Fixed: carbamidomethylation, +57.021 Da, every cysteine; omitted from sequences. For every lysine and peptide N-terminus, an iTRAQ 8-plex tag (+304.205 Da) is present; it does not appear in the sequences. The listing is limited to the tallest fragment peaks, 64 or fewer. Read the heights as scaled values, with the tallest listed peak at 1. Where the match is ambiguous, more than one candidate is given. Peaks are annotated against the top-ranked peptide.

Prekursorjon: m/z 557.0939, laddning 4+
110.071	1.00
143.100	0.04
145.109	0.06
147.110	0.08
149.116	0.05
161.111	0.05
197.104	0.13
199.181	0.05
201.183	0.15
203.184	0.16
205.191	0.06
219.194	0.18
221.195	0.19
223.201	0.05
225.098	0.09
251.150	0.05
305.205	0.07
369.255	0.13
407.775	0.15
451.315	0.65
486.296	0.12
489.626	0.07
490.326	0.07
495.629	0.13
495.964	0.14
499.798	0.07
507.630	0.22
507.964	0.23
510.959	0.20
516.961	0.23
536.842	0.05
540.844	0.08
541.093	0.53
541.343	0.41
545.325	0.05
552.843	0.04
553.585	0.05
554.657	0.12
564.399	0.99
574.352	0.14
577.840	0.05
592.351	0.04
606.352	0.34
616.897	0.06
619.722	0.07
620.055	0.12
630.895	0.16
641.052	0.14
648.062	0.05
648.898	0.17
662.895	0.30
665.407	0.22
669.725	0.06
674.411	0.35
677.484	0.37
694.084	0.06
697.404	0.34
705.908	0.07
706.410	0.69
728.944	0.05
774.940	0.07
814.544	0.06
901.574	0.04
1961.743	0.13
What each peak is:
110.071 imm H
564.399 y2
706.410 b9^2
451.315 y1
541.093 precursor-64^4
541.343 precursor-64^4 13C
677.484 y3
606.352 b7^2
697.404 b9-18^2
662.895 b8^2
516.961 b10^3
407.775 y4^2
369.255 b1^2
197.104 int(SH-28)
554.657 b11^3
225.098 int(SH)
499.798 b4^2
774.940 b10^2
814.544 y4
577.840 b6^2
251.150 int(HL)
901.574 y5
592.351 b12^3
Ranking:
#1 KGGM[Oxidation]VGGISHLLK - 0.99
Modified residues: oxidation on M4
Formula: C78[13C]21H173N26[15N]3O25S
Calculated mass: 2224.3494 Da
Error: -1.3 ppm
Share of listed intensity explained: 60%
Bonds covered: 9 of 12
Residues the ladder does not order: G2-M4, V5-G6

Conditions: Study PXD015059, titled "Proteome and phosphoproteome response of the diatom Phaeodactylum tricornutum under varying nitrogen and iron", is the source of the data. Species: Phaeodactylum tricornutum. Experimental condition: material: cells; fraction: fraction 1. The spectra were recorded on LTQ Orbitrap Velos.